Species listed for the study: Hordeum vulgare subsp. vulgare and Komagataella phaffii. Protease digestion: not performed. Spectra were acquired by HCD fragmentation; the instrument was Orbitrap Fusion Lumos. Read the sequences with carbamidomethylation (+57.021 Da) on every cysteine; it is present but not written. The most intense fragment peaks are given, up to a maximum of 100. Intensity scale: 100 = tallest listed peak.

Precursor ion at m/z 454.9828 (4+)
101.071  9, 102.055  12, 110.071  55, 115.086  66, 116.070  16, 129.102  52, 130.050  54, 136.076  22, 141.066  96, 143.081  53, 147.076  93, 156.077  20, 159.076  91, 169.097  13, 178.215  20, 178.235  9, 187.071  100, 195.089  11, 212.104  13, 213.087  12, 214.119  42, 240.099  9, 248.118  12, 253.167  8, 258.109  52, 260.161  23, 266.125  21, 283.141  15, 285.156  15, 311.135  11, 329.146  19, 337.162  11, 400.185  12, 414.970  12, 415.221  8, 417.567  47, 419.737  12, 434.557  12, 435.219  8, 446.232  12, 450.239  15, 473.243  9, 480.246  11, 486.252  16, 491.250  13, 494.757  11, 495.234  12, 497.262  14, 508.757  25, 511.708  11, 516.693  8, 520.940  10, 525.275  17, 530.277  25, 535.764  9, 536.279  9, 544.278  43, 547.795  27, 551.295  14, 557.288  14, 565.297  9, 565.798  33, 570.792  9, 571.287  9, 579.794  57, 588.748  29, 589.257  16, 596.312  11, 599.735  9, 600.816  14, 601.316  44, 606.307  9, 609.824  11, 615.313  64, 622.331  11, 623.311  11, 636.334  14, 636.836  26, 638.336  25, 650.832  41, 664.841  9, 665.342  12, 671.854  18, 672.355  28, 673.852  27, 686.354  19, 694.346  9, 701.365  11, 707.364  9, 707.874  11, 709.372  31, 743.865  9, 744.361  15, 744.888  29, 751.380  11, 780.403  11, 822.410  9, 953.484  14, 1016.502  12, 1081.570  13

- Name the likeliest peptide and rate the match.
  ADAAAAAGHKTQQAGHAIQ 0.99

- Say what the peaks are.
  b2 187.071, y1 147.076, a2 159.076, imm H 110.071, y1-NH3 130.050, b3 258.109, y11-NH3²⁺ 601.316, y17³⁺ 544.278, internal AAA 214.119, y14²⁺ 709.372, y15²⁺ 744.888, y13²⁺ 673.852, y12²⁺ 638.336, y2 260.161, internal AGH 266.125, b4 329.146, y5 525.275, b16²⁺ isotope 744.361, internal AAAA 285.156, y11-H2O²⁺ 600.816, y9 953.484, y10 1081.570, y13-NH3²⁺ 665.342, b5 400.185, y11²⁺ 609.824, y16²⁺ 780.403, internal AAGH 337.162, y6 596.312, b4-H2O 311.135, y14³⁺ 473.243, b16²⁺ 743.865, imm Q 101.071, y13-H2O²⁺ 664.841, b3-H2O 240.099, precursor³⁺ 606.307

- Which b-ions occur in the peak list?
  b2, b3, b4, b5 and b16.

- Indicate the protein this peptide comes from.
  Oleosin (LOC123447301, A0A8I6XLI2, Hordeum vulgare), residues 205 to 223 (shared; other genes: 1).

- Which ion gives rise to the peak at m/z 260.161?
  The peak at m/z 260.161 comes from y2, that is, the last 2 residues (IQ), charge 1+.